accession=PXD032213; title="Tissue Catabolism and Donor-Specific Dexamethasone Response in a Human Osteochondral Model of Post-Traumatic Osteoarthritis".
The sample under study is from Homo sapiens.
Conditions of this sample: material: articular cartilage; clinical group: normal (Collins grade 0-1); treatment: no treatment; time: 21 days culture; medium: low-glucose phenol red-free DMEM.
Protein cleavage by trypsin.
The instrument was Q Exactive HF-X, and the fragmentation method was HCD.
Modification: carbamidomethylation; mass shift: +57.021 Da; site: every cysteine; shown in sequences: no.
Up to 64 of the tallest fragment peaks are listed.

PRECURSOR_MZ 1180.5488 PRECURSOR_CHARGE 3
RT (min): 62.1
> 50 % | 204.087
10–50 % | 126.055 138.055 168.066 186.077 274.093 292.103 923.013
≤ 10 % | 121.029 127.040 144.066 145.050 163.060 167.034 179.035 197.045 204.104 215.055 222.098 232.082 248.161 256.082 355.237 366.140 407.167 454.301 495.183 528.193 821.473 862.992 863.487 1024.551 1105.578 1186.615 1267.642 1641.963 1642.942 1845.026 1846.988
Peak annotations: 138.055 is HexNAc fragment oxonium, 144.066 is HexNAc fragment oxonium, 168.066 is HexNAc-2H2O oxonium, 186.077 is HexNAc-H2O oxonium, 204.087 is HexNAc oxonium, 248.161 is y2, 274.093 is NeuAc-H2O oxonium, 292.103 is NeuAc oxonium, 355.237 is b3, 366.140 is HexHexNAc oxonium, 454.301 is b4, 528.193 is Hex2HexNAc oxonium, 821.473 is Y0++, 923.013 is Y1++, 1024.551 is Y2++, 1105.578 is Y3++, 1186.615 is Y4++, 1267.642 is Y5++, 1641.963 is Y0, 1845.026 is Y1
Putative peptide: LLQVVYLHSNNITK plus an N-glycan near 1898 Da; its composition is open, 90%
Observed mass: 3538.625 Da